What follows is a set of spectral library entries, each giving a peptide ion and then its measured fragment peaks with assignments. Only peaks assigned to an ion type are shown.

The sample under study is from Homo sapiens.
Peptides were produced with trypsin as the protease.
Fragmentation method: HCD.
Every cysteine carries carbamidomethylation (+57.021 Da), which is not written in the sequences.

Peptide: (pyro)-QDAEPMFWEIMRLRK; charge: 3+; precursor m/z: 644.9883
120.081	26	Imm-F
201.088	141	internal AE
201.106	53	internal PM-CO
227.067	15	b2
229.101	49	internal PM
270.109	42	a3
298.104	91	b3
376.170	24	internal PMF
399.153	21	a4
408.766	20	y6++
427.147	35	b4
473.289	28	y7++
524.201	25	b5
566.328	115	y8++
631.355	18	y9-NH3++
639.862	206	y9++
696.869	14	y10-NH3++
705.383	127	y10++
744.908	22	y11-H2O++
745.396	80	y11-NH3++
753.909	999	y11++
809.427	48	y12-H2O++
818.432	27	y12++
Confidence: 99%

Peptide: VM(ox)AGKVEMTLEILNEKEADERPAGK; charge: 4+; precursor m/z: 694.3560
102.055	166	Imm-E
129.102	999	y1-H2O
130.087	151	y1-NH3
147.112	132	y1
186.123	171	y2-H2O
243.133	215	b5-H2O++
247.110	200	b2
329.187	208	y6++
372.225	147	y4
657.367	644	y6
672.330	195	y12++
728.872	167	y13++
772.390	149	y7
785.406	142	y14++
785.912	156	y14++ isotope
843.434	235	y8
849.931	168	y15++
906.468	127	y16++
972.474	345	y9
1100.570	192	y10
Confidence: 95%